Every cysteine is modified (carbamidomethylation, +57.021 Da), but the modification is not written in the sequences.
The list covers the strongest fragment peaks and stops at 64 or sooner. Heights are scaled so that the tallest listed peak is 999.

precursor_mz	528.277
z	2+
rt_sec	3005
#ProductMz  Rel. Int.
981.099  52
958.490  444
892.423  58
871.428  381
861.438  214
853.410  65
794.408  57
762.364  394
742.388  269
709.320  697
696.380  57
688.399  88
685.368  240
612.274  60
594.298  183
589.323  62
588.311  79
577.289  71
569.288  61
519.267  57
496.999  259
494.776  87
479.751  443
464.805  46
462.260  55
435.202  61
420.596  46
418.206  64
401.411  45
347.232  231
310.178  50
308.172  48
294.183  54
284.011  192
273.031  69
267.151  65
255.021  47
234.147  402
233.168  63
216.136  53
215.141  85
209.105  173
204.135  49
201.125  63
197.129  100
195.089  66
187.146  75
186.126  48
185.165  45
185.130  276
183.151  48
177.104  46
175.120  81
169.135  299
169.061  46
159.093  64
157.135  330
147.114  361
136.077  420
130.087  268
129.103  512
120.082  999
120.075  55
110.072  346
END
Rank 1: PPVNADDLSK
Chance of being right: 0.99
PTMs: none
Molecular formula: C45H74N12O17
Explained intensity: 41%
Cleavages seen: 8 of 9
From protein: Thrombospondin-2 (THBS2, P35442)
Neutral mass: 1054.539 Da
Stretches of unproven order: N4-A5
Interpreted peaks: y(1)-H2O at 129.103 | y(1)-NH3 at 130.087 | y(1) at 147.114 | b(2)-H2O at 177.104 | y(2)-H2O at 216.136 | y(2) at 234.147 | b(3) at 294.183 | y(3) at 347.232 | y(4) at 462.260 | y(9) 2+ at 479.751 | precursor-H2O 2+ at 519.267 | y(5) at 577.289 | b(6) at 594.298 | b(7) at 709.320 | y(7) at 762.364 | y(8) at 861.438 | y(9) at 958.490

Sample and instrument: The sample derives from Homo sapiens. These are HCD spectra.